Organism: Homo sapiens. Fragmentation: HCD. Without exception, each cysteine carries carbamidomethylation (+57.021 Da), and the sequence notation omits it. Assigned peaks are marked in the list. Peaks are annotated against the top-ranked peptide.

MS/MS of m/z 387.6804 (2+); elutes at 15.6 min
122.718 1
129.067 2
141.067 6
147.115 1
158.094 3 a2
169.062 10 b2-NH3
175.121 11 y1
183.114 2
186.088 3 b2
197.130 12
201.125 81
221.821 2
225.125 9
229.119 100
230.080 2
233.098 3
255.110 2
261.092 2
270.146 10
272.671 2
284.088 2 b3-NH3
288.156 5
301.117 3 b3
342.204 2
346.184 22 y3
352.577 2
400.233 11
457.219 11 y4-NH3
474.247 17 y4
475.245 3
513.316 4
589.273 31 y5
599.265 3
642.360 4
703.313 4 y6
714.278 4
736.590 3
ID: ANDQGNR (99%)
PTMs: none; Calculated mass: 773.3416 Da; Observed mass: 773.346 Da; Order not fixed by the main ion series: G5-N6